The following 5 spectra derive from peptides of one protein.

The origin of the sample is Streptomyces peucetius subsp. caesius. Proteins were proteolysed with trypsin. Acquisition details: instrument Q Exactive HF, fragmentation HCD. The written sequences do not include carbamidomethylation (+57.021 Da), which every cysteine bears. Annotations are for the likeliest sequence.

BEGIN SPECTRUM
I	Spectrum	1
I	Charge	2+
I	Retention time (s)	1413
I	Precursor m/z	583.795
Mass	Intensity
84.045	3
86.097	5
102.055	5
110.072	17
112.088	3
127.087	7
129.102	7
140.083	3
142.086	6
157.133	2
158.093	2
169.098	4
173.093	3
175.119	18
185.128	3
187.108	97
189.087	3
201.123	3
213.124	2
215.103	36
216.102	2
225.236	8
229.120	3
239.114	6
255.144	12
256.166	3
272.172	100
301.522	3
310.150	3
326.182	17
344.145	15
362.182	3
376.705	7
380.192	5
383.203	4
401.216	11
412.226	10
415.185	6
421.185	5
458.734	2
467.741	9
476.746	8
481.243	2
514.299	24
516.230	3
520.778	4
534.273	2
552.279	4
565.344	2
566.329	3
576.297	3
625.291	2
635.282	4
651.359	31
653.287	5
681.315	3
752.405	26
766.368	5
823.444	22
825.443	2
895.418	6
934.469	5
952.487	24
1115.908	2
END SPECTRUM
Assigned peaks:
175.119	y1 +R
272.172	y2 +P
401.216	y3 +E
514.299	y4 +I
651.359	y5 +H
326.182	y5^2
752.405	y6 +T
376.705	y6^2
823.444	y7 +A
412.226	y7^2
952.487	y8 +E
476.746	y8^2
215.103	b2 +DV
344.145	b3 +E
415.185	b4 +A
516.230	b5 +T
653.287	b6 +H
766.368	b7 +I
895.418	b8 +E
158.093	y1-NH3
255.144	y2-NH3
383.203	y3-H2O
934.469	y8-H2O
467.741	y8-H2O^2
635.282	b6-H2O
187.108	a2
625.291	a6
173.093	internal-AT
201.123	internal-VE-CO
229.120	internal-VE
239.114	internal-TH
310.150	internal-ATH
362.182	internal-HIE-H2O
380.192	internal-HIE
481.243	internal-THIE
84.045	imm(E-H2O)
86.097	imm(L/I)
102.055	imm(E)
110.072	imm(H)
112.088	imm(R-NH3)
Best hit: DVEATHIEPR (0.99)

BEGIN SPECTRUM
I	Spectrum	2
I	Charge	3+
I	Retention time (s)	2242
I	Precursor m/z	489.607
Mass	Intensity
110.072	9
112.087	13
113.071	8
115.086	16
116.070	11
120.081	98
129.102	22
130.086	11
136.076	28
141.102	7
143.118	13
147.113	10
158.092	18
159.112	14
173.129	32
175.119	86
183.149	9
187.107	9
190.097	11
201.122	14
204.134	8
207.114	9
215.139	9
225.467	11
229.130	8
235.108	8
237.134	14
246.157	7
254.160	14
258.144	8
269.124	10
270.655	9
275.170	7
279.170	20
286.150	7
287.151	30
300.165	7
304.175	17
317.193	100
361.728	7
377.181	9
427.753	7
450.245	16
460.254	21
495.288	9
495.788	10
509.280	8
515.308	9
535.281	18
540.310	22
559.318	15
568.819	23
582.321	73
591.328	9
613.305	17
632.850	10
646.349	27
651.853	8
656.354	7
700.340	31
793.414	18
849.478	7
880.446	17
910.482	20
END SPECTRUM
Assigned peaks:
175.119	y1 +R
450.245	y3 +FQ
613.305	y4 +Y
700.340	y5 +S
910.482	y7 +PL
582.321	y9^2 +PR
304.175	b2 +FR
201.122	b3^2 +P
279.170	b4^2 +R
427.753	b7^2 +PLS
509.280	b8^2 +Y
158.092	y1-NH3
286.150	y2-NH3
651.853	y10-NH3^2
287.151	b2-NH3
540.310	b4-NH3
270.655	b4-NH3^2
254.160	internal-RP
112.087	imm(R-NH3)
120.081	imm(F)
136.076	imm(Y)
Best hit: FRPRPLSYFQR (0.99)
Probably co-isolated: VSFSVGVER (2+), giving b2 187.107, y4 460.254, y5 559.318, y6 646.349, y7 793.414, y8 880.446

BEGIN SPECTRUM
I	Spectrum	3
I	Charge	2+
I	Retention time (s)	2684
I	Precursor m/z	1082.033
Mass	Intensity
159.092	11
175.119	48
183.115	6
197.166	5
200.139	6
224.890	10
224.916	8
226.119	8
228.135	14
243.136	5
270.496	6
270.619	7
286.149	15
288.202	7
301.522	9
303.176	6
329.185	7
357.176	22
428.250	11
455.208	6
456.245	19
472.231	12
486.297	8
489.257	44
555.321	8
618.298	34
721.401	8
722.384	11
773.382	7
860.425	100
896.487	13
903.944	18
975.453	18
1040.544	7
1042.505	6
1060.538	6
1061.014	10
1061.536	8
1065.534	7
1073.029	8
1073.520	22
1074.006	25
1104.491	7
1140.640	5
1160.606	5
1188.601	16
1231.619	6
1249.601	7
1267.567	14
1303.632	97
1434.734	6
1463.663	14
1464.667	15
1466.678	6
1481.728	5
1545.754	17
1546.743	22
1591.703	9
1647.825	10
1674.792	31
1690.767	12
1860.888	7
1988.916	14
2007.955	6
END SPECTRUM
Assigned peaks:
175.119	y1 +R
303.176	y2 +Q
489.257	y3 +W
618.298	y4 +E
860.425	y6 +LE
975.453	y7 +D
1104.491	y8 +E
1267.567	y9 +Y
903.944	y14^2
228.135	b3 +AGV
357.176	b4 +E
456.245	b5 +V
555.321	b6 +V
896.487	b9 +QGR
1188.601	b11 +YE
1303.632	b12 +D
1545.754	b14 +LE
773.382	b14^2
1674.792	b15 +E
1860.888	b16 +W
1988.916	b17 +Q
286.149	y2-NH3
472.231	y3-NH3
1463.663	y11-NH3
1591.703	y12-NH3
1690.767	y13-NH3
722.384	b8-H2O
200.139	a3
329.185	a4
428.250	a5
1160.606	a11
1073.029	parent-H2O^2
1073.520	parent-NH3^2
243.136	internal-LE
159.092	imm(W)
1464.667	y11-NH3 isotope
Best hit: AGVEVVQGRYEDLEEWQR (0.99)

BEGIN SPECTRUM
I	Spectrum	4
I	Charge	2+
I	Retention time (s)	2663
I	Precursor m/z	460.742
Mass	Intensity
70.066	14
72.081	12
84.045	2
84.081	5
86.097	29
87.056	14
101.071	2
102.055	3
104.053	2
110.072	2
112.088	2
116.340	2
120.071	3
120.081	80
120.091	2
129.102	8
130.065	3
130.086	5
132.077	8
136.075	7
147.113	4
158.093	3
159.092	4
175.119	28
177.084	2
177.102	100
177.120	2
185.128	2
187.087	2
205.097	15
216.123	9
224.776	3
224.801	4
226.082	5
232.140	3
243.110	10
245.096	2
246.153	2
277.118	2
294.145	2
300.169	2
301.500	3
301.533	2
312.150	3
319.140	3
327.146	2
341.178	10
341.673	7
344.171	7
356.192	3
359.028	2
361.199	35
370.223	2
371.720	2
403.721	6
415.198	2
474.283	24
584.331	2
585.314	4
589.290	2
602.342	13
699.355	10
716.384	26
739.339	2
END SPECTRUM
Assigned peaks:
175.119	y1 +R
361.199	y2 +W
474.283	y3 +L
602.342	y4 +Q
716.384	y5 +N
205.097	b2 +GF
319.140	b3 +N
158.093	y1-NH3
344.171	y2-NH3
584.331	y4-H2O
585.314	y4-NH3
699.355	y5-NH3
187.087	b2-H2O
177.102	a2
243.110	internal-NQ
300.169	internal-LW
356.192	internal-NQL
84.045	imm(Q-NH3)
86.097	imm(L/I)
87.056	imm(N)
101.071	imm(Q)
112.088	imm(R-NH3)
120.081	imm(F)
159.092	imm(W)
Best hit: GFNQLWR (0.99)

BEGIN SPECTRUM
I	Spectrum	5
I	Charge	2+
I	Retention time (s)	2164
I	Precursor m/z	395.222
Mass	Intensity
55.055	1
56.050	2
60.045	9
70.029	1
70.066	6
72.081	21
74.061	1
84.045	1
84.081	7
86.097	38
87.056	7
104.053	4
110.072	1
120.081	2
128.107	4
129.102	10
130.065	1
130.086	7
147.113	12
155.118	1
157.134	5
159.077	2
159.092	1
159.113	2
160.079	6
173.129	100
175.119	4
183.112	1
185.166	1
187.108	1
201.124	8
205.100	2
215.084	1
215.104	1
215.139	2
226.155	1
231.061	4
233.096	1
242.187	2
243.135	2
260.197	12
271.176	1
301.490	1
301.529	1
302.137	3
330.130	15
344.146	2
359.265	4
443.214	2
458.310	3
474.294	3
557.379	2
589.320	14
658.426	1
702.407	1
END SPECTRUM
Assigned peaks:
147.113	y1 +K
260.197	y2 +L
359.265	y3 +V
474.294	y4 +D
589.320	y5 +D
702.407	y6 +L
201.124	b2 +SL
129.102	y1-H2O
130.086	y1-NH3
242.187	y2-H2O
183.112	b2-H2O
60.045	a1
173.129	a2
187.108	internal-DV-CO
215.104	internal-DV
231.061	internal-DD
330.130	internal-DDV
344.146	internal-LDD
443.214	internal-LDDV
72.081	imm(V)
84.081	imm(K-NH3)
86.097	imm(L/I)
Best hit: SLDDVLK (0.98)

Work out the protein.
Aminoacyltransferase (OGH68_18515, A0ABY6I980).

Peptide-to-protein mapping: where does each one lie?
DVEATHIEPR (135-144), SLDDVLK (184-190), GFNQLWR (191-197), AGVEVVQGRYEDLEEWQR (206-223), FRPRPLSYFQR (234-244).

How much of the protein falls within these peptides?
Sequence coverage is 14% (53 of 372 residues).